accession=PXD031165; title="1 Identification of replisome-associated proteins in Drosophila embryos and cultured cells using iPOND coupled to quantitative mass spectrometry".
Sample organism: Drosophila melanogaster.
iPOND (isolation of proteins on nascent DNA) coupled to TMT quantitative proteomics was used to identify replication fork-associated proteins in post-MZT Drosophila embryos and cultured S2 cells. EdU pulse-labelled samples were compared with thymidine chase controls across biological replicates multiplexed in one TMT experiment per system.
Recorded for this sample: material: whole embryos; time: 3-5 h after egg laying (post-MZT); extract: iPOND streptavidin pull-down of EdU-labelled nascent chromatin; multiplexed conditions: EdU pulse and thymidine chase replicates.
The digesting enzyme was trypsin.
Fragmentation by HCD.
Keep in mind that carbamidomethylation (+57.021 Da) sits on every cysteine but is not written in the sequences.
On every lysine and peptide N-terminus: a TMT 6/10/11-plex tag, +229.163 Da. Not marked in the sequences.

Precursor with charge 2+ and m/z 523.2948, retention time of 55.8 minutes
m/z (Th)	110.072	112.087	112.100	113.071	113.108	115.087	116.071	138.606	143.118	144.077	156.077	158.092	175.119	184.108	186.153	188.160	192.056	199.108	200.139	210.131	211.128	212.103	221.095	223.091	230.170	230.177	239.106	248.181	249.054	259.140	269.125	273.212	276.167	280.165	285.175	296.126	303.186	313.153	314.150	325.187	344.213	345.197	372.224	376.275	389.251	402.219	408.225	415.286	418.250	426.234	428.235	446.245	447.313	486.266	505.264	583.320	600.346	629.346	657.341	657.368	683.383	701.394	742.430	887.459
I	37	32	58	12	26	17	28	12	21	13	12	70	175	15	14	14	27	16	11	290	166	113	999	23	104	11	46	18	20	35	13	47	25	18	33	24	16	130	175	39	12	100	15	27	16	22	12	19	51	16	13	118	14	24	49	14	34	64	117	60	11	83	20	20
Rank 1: DTPNLTR
Confidence: very high
Competing matches: none
PTMs: only the fixed ones | Elemental formula: C41[13C]4H77N12[15N]O15 | Monoisotopic mass: 1044.5767 Da | Mass error: -1.5 ppm | Intensity explained: 33% | Bonds covered: 5 of 6 | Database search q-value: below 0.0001 | Source protein: Phosphoribosylformylglycinamidine synthase (Pfas, P35421) | Protein's organism: Drosophila melanogaster
Marked peaks: y1 175.12, int. TPN 313.15, b2 446.25, b4 657.34, tag ion 230.17, b1 345.20, y6 701.39, y1-NH3 158.09, a4 629.35, a2 418.25, int. PNL 325.19, y2-NH3 259.14, y5 600.35, imm R-NH3 112.09, y2 276.17, y4-NH3 486.27, int. TPNL 426.23, y3 389.25, y3-NH3 372.22, y5-NH3 583.32, b2-H2O 428.24, y6-H2O 683.38